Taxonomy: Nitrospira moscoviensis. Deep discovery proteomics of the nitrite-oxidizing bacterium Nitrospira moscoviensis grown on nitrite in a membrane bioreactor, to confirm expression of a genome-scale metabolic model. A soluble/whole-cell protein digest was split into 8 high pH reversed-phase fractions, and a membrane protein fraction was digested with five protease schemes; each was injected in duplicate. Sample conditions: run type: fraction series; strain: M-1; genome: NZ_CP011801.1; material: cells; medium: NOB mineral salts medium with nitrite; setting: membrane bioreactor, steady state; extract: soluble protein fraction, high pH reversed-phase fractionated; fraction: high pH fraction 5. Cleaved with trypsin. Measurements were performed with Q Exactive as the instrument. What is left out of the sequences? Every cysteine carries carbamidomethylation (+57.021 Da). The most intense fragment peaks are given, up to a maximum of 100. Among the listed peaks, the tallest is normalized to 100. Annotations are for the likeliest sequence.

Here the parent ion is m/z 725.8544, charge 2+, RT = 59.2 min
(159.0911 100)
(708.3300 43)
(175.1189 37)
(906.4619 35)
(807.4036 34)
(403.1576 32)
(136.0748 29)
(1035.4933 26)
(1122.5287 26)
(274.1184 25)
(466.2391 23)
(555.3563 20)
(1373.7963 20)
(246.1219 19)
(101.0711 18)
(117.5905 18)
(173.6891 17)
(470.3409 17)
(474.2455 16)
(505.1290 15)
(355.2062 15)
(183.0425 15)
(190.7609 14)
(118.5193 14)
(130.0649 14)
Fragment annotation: {"101.0711": "immonium Q", "136.0748": "immonium Y", "159.0911": "immonium W", "175.1189": "y1", "246.1219": "WS-CO internal", "274.1184": "WS internal", "403.1576": "WSE internal", "466.2391": "y3", "708.3300": "y5", "807.4036": "y6", "906.4619": "y7", "1035.4933": "y8", "1122.5287": "y9"}
Putative IDs:
1. AAWSEVVNQYQR - highly likely, 90%
Chemical formula: C64H95N19O20
Calculated monoisotopic mass: 1449.7001 Da
Precursor mass error: -4.0 ppm
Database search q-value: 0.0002
Protein match: LemA family protein (NITMOv2_4640, A0A0K2GJ93)
Organism: Nitrospira moscoviensis
Observed mass: 1449.694 Da
Residues whose order the peaks leave open: A1-W3, N8-Q9, Y10-Q11